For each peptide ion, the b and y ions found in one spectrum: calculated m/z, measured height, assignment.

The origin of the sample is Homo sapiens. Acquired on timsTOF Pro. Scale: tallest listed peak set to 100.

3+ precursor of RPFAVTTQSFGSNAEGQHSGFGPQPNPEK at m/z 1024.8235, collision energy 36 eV
m/z 373.21: 83 y3;
m/z 584.30: 91 y5;
m/z 647.81: 100 y12++;
m/z 711.84: 89 y13++;
m/z 958.46: 86 b18++;
m/z 988.52: 54 b9;
m/z 1013.51: 91 y9;
m/z 1030.48: 77 b20++;
m/z 1070.53: 32 y10;
m/z 1181.05: 94 b23++;
m/z 1393.69: 72 b13

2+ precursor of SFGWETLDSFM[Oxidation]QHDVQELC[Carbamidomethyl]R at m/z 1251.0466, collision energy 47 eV
m/z 448.23: 93 y3;
m/z 577.28: 100 y4;
m/z 804.40: 91 y6;
m/z 919.43: 82 y7;
m/z 936.41: 93 b8;
m/z 1056.49: 85 y8

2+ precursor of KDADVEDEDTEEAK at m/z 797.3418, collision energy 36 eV
m/z 218.15: 74 y2;
m/z 244.13: 67 b2;
m/z 347.19: 66 y3;
m/z 430.19: 66 b4;
m/z 529.26: 38 b5;
m/z 577.28: 80 y5;
m/z 658.30: 63 b6;
m/z 773.33: 25 b7;
m/z 821.35: 100 y7;
m/z 1017.40: 50 b9;
m/z 1164.49: 12 y10;
m/z 1247.49: 25 b11;
m/z 1376.53: 31 b12

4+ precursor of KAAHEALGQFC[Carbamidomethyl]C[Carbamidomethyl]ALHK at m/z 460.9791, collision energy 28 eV
m/z 269.14: 58 b5++;
m/z 271.18: 41 b3;
m/z 284.17: 62 y2;
m/z 304.66: 55 b6++;
m/z 361.20: 43 b7++;
m/z 389.71: 100 b8++;
m/z 397.26: 38 y3;
m/z 408.24: 32 b4;
m/z 453.74: 44 b9++;
m/z 468.29: 49 y4;
m/z 537.28: 37 b5;
m/z 608.32: 18 b6;
m/z 617.30: 22 y10++;
m/z 628.32: 41 y5;
m/z 717.34: 7 y12++;
m/z 721.40: 27 b7;
m/z 778.42: 53 b8;
m/z 788.35: 18 y6;
m/z 906.48: 20 b9;
m/z 935.42: 24 y7

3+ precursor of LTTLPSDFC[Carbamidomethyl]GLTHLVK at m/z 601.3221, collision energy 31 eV
m/z 299.19: 38 y5++;
m/z 316.19: 11 b3;
m/z 359.27: 14 y3;
m/z 429.27: 11 b4;
m/z 464.26: 33 y8++;
m/z 496.32: 31 y4;
m/z 537.79: 18 y9++;
m/z 595.31: 27 y10++;
m/z 597.37: 30 y5;
m/z 638.82: 27 y11++;
m/z 687.35: 100 y12++;
m/z 710.46: 21 y6;
m/z 728.38: 47 b7;
m/z 743.89: 27 y13++;
m/z 767.48: 57 y7;
m/z 794.41: 30 y14++;
m/z 844.94: 19 y15++;
m/z 927.51: 24 y8;
m/z 1074.58: 23 y9;
m/z 1189.60: 23 y10;
m/z 1276.64: 31 y11;
m/z 1373.69: 19 y12

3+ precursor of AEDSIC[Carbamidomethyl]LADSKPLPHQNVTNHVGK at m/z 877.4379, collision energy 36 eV
m/z 403.15: 10 b4;
m/z 615.82: 59 y11++;
m/z 655.35: 75 y6;
m/z 676.26: 20 b6;
m/z 789.34: 26 b7;
m/z 817.90: 47 b15++;
m/z 868.46: 36 y8;
m/z 885.97: 26 y16++;
m/z 921.48: 49 y17++;
m/z 938.95: 100 b17++;
m/z 975.41: 20 b9;
m/z 978.03: 87 y18++;
m/z 996.52: 10 y9;
m/z 1058.04: 51 y19++;
m/z 1096.03: 30 b20++;
m/z 1214.09: 26 b22++;
m/z 1230.63: 25 y11

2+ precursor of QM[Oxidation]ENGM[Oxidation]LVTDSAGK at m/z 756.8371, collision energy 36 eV
m/z 275.17: 52 y3;
m/z 362.20: 30 y4;
m/z 477.23: 100 y5;
m/z 578.28: 72 y6;
m/z 677.35: 62 y7;
m/z 790.43: 66 y8;
m/z 994.49: 56 y10;
m/z 1237.57: 45 y12

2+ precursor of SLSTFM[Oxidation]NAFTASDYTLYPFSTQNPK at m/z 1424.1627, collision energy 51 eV
m/z 587.31: 100 y5;
m/z 674.35: 49 y6;
m/z 683.31: 27 b6;
m/z 821.42: 13 y7;
m/z 868.39: 31 b8;
m/z 918.47: 77 y8;
m/z 1015.46: 13 b9;
m/z 1081.53: 26 y9;
m/z 1194.62: 51 y10

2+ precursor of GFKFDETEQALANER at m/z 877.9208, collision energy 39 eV
m/z 205.10: 42 b2;
m/z 333.19: 43 b3;
m/z 418.20: 27 y3;
m/z 480.26: 54 b4;
m/z 489.24: 100 y4;
m/z 595.29: 27 b5;
m/z 602.33: 46 y5;
m/z 673.36: 36 y6;
m/z 724.33: 15 b6;
m/z 801.42: 41 y7;
m/z 825.38: 7 b7;
m/z 930.46: 54 y8;
m/z 954.42: 13 b8;
m/z 1031.51: 26 y9;
m/z 1160.55: 7 y10;
m/z 1266.60: 14 b11;
m/z 1275.58: 18 y11;
m/z 1422.65: 36 y12

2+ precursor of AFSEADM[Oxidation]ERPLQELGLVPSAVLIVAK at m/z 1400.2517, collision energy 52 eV
m/z 430.30: 100 y4;
m/z 506.22: 8 b5;
m/z 642.45: 62 y6;
m/z 897.58: 55 y9;
m/z 996.65: 25 y10